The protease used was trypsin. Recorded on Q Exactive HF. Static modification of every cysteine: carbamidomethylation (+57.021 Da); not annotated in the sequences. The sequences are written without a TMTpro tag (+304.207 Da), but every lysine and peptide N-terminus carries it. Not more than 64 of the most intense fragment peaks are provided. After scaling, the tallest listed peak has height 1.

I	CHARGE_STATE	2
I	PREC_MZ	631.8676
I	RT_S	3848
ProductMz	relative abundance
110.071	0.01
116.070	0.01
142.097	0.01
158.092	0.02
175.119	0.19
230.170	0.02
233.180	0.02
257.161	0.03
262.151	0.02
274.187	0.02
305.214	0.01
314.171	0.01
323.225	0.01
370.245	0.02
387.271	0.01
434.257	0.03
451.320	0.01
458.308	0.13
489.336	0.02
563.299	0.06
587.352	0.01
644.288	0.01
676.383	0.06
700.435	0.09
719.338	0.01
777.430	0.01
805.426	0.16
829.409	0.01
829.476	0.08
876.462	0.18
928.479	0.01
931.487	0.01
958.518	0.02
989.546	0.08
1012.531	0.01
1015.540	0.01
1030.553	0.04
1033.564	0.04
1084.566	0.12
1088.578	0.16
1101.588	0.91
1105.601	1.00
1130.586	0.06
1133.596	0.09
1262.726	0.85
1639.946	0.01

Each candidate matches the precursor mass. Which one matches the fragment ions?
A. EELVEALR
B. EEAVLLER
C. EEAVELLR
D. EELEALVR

Answer: D
Totals of matched b and y ions: 7 for A, 5 for B, 5 for C and 13 for D.

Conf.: 95%
Other possibilities: EELEAIVR 5%
Peak identities (top candidate): 158.092 [y1-NH3] | 175.119 [y1] | 257.161 [y2-NH3] | 274.187 [y2] | 305.214 [tag ion] | 314.171 [internal LEA] | 370.245 [y3-NH3] | 387.271 [y3] | 434.257 [b1] | 458.308 [y4] | 563.299 [b2] | 587.352 [y5] | 676.383 [b3] | 700.435 [y6] | 777.430 [a4] | 805.426 [b4] | 829.476 [y7] | 876.462 [b5] | 989.546 [b6] | 1262.726 [precursor]